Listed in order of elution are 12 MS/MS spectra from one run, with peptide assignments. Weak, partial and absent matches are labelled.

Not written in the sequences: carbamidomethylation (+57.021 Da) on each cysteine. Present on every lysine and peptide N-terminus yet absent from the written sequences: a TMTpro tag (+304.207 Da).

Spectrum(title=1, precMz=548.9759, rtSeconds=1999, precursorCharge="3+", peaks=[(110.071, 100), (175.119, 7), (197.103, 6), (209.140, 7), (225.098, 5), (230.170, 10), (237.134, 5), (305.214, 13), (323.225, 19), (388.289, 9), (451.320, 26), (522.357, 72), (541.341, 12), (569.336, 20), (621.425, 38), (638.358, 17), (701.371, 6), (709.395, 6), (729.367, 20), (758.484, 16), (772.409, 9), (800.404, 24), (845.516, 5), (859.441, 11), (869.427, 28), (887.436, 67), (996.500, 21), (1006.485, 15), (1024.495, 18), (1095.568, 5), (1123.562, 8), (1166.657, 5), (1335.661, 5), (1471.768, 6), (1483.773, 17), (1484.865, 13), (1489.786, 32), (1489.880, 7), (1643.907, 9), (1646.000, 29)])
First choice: unassigned

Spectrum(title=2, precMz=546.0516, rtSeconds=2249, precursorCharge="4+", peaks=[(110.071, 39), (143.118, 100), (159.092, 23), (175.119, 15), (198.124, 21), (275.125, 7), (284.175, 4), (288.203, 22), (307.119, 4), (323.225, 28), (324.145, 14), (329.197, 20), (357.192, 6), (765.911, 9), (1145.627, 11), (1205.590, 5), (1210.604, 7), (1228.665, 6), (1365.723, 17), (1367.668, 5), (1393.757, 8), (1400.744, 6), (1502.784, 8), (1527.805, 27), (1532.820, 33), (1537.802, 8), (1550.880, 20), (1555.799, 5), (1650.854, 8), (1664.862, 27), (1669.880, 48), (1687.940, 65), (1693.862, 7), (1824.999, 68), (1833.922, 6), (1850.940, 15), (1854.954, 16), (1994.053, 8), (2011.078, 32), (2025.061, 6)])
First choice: no reliable match

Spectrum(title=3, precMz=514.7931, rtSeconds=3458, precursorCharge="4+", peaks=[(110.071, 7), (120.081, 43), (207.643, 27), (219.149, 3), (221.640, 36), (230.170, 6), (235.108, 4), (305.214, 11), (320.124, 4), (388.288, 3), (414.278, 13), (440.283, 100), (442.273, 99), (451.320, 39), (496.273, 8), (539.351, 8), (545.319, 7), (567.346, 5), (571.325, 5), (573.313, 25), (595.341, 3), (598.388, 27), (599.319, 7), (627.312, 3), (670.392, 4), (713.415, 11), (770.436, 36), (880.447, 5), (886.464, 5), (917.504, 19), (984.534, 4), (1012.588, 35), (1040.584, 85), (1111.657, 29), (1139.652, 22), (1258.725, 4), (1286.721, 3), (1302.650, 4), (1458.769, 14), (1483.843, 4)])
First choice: no peptide assigned

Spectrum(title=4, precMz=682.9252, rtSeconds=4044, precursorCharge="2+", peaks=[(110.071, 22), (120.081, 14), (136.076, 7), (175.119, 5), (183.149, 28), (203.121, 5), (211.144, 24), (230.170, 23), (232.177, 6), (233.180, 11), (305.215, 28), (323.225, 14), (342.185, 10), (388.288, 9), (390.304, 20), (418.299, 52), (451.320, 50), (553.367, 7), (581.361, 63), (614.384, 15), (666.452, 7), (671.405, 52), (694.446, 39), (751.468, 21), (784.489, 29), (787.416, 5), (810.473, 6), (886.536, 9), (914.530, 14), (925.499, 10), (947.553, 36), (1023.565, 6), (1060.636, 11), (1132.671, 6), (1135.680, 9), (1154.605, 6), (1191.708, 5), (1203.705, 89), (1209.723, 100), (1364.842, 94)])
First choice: unknown

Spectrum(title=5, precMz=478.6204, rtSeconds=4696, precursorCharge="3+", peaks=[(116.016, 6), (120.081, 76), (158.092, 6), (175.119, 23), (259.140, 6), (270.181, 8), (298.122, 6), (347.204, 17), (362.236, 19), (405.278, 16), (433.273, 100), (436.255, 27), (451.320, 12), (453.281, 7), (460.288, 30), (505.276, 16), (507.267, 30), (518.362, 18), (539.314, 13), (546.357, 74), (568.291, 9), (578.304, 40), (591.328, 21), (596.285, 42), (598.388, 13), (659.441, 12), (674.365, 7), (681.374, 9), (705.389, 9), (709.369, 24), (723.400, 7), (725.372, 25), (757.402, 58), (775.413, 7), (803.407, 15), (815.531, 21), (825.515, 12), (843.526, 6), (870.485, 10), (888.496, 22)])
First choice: GALLDPFAAVR
Match confidence: toss-up
Fragment ions:
175.119 y(1)
775.413 y(7)
888.496 y(8)
362.236 b(1)
433.273 b(2)
546.357 b(3)
659.441 b(4)
158.092 y(1)-17
757.402 y(7)-18
870.485 y(8)-18
405.278 a(2)
518.362 a(3)
120.081 immonium F
Probable co-eluting peptide: MCLFAGFQR, charge 3, m/z 478.58; its peaks: y(4) 507.267, y(5) 578.304, b(2) 596.285, b(3) 709.369, y(6) 725.372

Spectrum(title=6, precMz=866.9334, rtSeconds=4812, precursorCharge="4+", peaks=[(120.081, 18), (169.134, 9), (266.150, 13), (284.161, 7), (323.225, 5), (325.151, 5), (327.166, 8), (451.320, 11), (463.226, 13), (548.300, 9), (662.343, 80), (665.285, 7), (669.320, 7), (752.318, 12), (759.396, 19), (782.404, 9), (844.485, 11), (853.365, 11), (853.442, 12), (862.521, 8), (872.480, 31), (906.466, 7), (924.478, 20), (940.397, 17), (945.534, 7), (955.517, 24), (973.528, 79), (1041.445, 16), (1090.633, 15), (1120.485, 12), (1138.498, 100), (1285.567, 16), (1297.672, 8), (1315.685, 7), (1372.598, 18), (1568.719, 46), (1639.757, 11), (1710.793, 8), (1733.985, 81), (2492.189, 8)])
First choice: unknown

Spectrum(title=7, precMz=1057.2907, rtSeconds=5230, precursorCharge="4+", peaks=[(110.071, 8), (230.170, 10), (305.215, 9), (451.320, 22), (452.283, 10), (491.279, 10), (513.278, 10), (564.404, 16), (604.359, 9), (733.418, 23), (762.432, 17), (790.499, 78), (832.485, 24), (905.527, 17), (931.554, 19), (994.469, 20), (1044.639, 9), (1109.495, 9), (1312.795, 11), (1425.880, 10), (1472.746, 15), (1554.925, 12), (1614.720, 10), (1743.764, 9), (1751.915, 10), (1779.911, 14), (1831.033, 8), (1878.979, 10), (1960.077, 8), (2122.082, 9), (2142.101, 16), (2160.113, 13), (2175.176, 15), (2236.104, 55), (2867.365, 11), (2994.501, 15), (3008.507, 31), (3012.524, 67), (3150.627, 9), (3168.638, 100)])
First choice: unassigned

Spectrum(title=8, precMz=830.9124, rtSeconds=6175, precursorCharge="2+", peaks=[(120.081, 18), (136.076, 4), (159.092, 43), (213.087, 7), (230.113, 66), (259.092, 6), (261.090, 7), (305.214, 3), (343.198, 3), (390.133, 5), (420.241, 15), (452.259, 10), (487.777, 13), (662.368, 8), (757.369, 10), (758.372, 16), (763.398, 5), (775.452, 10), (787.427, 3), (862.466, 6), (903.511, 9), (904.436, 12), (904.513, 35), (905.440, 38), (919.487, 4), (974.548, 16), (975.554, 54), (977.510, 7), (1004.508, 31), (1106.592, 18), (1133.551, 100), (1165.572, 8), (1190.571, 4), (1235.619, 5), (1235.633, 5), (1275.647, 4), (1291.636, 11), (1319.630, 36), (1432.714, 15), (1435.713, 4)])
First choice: no peptide assigned

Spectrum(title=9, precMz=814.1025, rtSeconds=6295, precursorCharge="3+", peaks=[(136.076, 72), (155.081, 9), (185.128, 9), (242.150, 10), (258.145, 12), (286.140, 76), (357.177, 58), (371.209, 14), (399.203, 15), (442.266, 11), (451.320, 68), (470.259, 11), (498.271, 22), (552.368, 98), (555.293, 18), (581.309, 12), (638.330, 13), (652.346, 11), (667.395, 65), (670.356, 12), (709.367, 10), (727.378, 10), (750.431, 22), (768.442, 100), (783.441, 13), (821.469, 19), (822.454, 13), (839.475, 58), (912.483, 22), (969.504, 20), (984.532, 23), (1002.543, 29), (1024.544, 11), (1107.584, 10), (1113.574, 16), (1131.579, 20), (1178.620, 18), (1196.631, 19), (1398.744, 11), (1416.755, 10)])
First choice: no reliable match

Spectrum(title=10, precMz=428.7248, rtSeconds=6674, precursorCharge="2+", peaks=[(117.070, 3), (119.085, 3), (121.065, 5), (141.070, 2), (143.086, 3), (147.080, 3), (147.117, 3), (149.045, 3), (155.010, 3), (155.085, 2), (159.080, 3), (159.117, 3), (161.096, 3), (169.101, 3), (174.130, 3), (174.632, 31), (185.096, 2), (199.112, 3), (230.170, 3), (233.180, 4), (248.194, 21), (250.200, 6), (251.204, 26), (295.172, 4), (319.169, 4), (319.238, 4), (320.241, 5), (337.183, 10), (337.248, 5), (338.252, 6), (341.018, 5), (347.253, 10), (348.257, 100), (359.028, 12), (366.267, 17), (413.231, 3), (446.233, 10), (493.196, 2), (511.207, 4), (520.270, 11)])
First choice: not identified

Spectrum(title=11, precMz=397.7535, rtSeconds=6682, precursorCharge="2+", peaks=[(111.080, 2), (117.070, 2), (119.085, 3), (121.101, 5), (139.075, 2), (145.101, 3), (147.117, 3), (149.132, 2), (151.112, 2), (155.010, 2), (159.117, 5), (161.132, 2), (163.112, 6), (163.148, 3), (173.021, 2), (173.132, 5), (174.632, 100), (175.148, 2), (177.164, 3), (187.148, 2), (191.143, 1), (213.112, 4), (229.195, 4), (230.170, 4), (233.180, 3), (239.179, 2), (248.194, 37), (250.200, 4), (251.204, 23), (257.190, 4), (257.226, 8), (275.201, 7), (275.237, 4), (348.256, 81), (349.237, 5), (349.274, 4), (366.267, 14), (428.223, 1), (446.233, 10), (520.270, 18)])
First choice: no reliable match

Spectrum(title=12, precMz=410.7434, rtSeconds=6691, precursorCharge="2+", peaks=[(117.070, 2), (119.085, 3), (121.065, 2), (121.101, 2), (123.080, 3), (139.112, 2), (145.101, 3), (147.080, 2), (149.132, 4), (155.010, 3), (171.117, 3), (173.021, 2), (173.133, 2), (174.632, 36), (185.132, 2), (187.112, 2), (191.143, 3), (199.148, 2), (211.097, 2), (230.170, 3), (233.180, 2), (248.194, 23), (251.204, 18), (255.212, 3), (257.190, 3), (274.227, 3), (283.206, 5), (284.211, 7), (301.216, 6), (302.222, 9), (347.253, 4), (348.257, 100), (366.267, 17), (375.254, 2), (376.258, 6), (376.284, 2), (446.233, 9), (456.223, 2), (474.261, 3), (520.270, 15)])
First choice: unassigned

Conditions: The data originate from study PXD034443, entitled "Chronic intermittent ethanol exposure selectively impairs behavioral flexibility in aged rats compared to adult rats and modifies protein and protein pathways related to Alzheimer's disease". In terms of species, the sample is from Rattus norvegicus. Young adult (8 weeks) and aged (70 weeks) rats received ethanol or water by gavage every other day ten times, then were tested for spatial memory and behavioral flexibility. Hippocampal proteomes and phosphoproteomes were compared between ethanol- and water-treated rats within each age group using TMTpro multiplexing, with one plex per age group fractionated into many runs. Hippocampus homogenized in 8 M urea/HEPES by sonication, reduced with TCEP, alkylated with iodoacetamide, trypsin digested; TMTpro labelled, fractionated, phosphopeptides enriched for phospho runs; analysed on Q Exactive HF. The sample: material: hippocampus; time: young adult (8 weeks old at start); tmt mix: ethanol gavage and water gavage rats; fraction: 23. Proteolysis: trypsin. These spectra were measured on Q Exactive HF.